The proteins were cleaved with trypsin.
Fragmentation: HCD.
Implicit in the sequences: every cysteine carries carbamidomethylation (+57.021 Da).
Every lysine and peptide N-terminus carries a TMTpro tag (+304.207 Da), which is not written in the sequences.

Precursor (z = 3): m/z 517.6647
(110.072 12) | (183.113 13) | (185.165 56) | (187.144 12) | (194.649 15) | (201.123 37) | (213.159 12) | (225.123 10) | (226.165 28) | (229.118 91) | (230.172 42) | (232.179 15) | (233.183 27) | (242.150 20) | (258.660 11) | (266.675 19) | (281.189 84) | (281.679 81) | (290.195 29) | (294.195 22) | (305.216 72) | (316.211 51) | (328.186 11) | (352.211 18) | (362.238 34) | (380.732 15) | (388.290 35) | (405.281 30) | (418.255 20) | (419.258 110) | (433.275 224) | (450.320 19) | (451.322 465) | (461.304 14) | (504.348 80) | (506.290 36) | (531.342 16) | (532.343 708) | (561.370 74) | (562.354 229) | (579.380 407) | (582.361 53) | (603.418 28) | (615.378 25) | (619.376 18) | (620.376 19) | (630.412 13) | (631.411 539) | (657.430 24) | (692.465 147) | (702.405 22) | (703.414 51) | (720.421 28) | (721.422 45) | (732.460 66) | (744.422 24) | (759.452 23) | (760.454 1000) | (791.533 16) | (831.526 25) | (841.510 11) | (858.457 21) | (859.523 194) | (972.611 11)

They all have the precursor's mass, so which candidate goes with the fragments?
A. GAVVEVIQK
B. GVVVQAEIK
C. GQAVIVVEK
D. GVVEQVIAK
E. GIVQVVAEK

Candidate A. Matches (b and y ions) = 13 for A, 4 for B, 4 for C, 4 for D and 3 for E.

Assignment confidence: 99%
Annotation: 185.165 internal VI-CO, 201.123 internal VE-CO, 213.159 internal VI, 226.165 y1++, 229.118 internal VE, 242.150 internal IQ, 281.679 y2-NH3++, 290.195 y2++, 305.216 cleaved tag, 328.186 internal VVE, 362.238 b1, 405.281 a2, 433.275 b2, 451.322 y1, 504.348 a3, 532.343 b3, 561.370 y2-H2O, 562.354 y2-NH3, 579.380 y2, 603.418 a4, 631.411 b4, 692.465 y3, 732.460 a5, 760.454 b5, 791.533 y4, 831.526 a6, 841.510 b6-H2O, 859.523 b6, 972.611 b7